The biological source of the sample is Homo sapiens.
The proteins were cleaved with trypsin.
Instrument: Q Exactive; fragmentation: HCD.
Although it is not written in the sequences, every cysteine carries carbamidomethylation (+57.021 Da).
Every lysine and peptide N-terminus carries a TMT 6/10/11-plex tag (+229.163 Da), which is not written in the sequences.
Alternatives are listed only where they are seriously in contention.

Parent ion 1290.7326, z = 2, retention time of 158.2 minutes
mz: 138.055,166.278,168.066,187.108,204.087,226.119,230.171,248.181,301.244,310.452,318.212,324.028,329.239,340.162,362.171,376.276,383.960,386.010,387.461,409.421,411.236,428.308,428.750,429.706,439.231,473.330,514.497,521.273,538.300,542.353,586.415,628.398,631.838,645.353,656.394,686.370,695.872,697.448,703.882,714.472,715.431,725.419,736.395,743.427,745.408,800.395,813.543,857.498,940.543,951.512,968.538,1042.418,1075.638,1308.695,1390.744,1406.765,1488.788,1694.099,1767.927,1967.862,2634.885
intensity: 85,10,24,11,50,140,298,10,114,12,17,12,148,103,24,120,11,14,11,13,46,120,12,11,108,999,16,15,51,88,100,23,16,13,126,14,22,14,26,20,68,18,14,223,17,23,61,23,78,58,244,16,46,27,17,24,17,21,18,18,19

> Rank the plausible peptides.
#1 VVNNSPQPQNVVFDVQIPK (0.99)

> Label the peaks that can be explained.
226.119 -> internal PQ, 230.171 -> tag ion, 301.244 -> a1, 329.239 -> b1, 340.162 -> internal PQN, 362.171 -> internal VFD, 376.276 -> y1, 428.308 -> b2, 439.231 -> internal PQNV, 473.330 -> y2, 538.300 -> internal PQNVV, 542.353 -> b3, 586.415 -> y3, 628.398 -> a4, 656.394 -> b4, 697.448 -> y4-NH3, 714.472 -> y4, 715.431 -> a5, 725.419 -> b5-H2O, 743.427 -> b5, 813.543 -> y5, 940.543 -> a7, 951.512 -> b7-NH3, 968.538 -> b7, 1075.638 -> y7, 1406.765 -> b11, 1767.927 -> b14

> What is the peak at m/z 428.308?
m/z 428.308 = b2; the first 2 residues (VV), charge 1+.